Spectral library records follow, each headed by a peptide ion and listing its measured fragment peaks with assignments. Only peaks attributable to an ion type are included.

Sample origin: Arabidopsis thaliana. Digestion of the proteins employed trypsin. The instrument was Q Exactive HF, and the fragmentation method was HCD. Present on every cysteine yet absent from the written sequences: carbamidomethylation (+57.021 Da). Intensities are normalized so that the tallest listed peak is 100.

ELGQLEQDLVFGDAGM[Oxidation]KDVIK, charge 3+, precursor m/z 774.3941
120.08 [23] immonium F
129.10 [19] y(1)-18
130.09 [5] y(1)-17
147.11 [21] y(1)
186.09 [52] internal-GQ
201.12 [5] internal-DL-28
215.14 [100] a(2)
216.10 [9] internal-QD-28
225.12 [24] b(2)-18
229.12 [6] internal-DL
243.13 [26] b(2)
244.09 [5] internal-QD
260.20 [16] y(2)
282.15 [15] b(3)-18
299.17 [42] internal-LGQ
357.18 [5] internal-QDL
359.27 [7] y(3)
410.20 [40] b(4)-18
428.21 [6] b(4)
486.22 [7] internal-LEQD
523.29 [7] b(5)-18
524.27 [5] b(5)-17
525.27 [9] y(10)^2
598.80 [7] y(11)^2
762.39 [9] y(14)^2
817.90 [5] y(15)-17^2
826.43 [17] y(15)^2
877.49 [9] y(8)
881.93 [6] y(16)-18^2
882.43 [8] y(16)-17^2
890.95 [39] y(16)^2
913.43 [7] b(8)
947.49 [43] y(17)^2
1040.04 [20] y(19)^2
1049.54 [20] y(10)
1196.60 [26] y(11)
1295.66 [6] y(12)
Estimated confidence: 99%

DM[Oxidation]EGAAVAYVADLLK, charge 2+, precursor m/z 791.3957
129.10 [24] y(1)-18
147.11 [17] y(1)
199.07 [9] b(2)-64
242.15 [8] internal-AAV
260.20 [7] y(2)
263.07 [79] b(2)
277.09 [5] internal-M[Oxidation]E
328.11 [9] b(3)-64
334.10 [9] internal-M[Oxidation]EG
373.28 [11] y(3)
374.10 [5] b(3)-18
385.14 [8] b(4)-64
392.11 [31] b(3)
449.13 [29] b(4)
456.17 [10] b(5)-64
488.31 [10] y(4)
492.17 [11] a(5)
502.16 [11] b(5)-18
520.17 [28] b(5)
527.21 [20] b(6)-64
559.34 [29] y(5)
591.21 [25] b(6)
658.41 [24] y(6)
821.48 [37] y(7)
892.51 [100] y(8)
991.58 [64] y(9)
1062.62 [81] y(10)
1133.65 [19] y(11)
1190.67 [55] y(12)
Estimated confidence: 99%

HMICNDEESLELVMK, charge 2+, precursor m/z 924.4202
110.07 [41] immonium H
129.10 [28] y(1)-18
130.09 [12] y(1)-17
147.11 [15] y(1)
241.11 [12] a(2)
269.11 [100] b(2)
278.15 [54] y(2)
364.18 [33] b(3)-18
377.22 [18] y(3)
382.19 [32] b(3)
490.31 [12] y(4)
679.77 [11] b(11)^2
1029.39 [10] b(8)
1116.43 [10] b(9)
1306.63 [12] y(11)
1358.52 [14] b(11)
1466.63 [20] y(12)
1471.62 [20] b(12)
1579.73 [45] y(13)
Estimated confidence: 99%

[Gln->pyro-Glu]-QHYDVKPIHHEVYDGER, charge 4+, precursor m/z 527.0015
102.06 [8] immonium E
110.07 [49] immonium H
136.08 [27] immonium Y
175.12 [17] y(1)
183.15 [11] internal-PI-28
187.11 [35] internal-DV-28
211.14 [6] internal-PI
215.10 [7] internal-DV
221.10 [35] a(2)
228.17 [7] internal-VK
249.10 [100] b(2)
251.10 [5] internal-YD-28
267.11 [6] internal-HE
275.13 [7] internal-HH
279.10 [5] internal-YD
320.14 [4] y(5)^2
348.20 [13] internal-PIH
361.18 [60] y(3)
384.17 [4] a(3)
412.16 [24] b(3)
451.22 [14] y(11)^3
456.55 [15] b(11)^3
476.21 [30] y(4)
476.30 [5] internal-KPIH
502.72 [17] y(8)^2
551.28 [9] b(9)^2
571.25 [28] y(9)^2
598.26 [17] a(5)
614.30 [11] internal-PIHHE
619.63 [6] y(15)^3
619.80 [4] b(10)^2
626.26 [19] b(5)
627.79 [6] y(10)^2
639.27 [50] y(5)
667.31 [6] y(11)-18^2
676.32 [65] y(11)^2
684.33 [6] b(11)^2
684.83 [7] b(11)^2 isotope
713.37 [6] internal-PIHHEV
733.86 [5] b(12)^2
738.34 [32] y(6)
867.39 [21] y(7)
1004.45 [18] y(8)
1141.50 [5] y(9)
Estimated confidence: 99%